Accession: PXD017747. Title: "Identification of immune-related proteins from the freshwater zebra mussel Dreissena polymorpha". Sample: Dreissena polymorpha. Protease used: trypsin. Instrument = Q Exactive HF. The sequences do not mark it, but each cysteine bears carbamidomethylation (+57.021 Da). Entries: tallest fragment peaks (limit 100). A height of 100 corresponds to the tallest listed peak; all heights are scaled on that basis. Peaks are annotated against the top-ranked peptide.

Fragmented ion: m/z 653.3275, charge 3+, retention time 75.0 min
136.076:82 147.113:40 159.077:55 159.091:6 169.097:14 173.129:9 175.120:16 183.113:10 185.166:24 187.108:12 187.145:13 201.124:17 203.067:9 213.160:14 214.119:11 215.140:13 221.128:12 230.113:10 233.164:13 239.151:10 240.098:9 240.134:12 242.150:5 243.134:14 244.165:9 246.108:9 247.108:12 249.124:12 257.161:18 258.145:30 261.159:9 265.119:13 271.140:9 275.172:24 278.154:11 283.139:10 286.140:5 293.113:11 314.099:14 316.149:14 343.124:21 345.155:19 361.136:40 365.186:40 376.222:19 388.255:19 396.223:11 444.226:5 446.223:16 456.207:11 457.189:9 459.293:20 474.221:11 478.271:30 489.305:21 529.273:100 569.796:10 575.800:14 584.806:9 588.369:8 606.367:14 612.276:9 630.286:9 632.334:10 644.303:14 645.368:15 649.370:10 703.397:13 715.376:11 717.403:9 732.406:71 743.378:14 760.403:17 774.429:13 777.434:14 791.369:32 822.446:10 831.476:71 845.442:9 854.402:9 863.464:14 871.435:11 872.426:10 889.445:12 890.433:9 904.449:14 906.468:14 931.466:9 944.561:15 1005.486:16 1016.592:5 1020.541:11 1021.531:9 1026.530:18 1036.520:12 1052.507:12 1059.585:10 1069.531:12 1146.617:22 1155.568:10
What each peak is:
147.11  y1
278.15  y2
365.19  y3
478.27  y4
649.37  y5
777.43  y6
906.47  y7
1069.53  y8
214.12  b2
271.14  b3
760.40  b7
889.45  b8
1052.51  b9
630.29  b6-NH3
743.38  b7-NH3
871.44  b8-H2O
872.43  b8-NH3
732.41  a7
136.08  immonium Y
Rank 1: VNGQTFLEYEQK(+43.01)LSMK - highly likely, 90%
Monoisotopic mass: 1956.9615 Da
Precursor mass error: -0.4 ppm
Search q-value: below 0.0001
Measured neutral mass: 1956.961 Da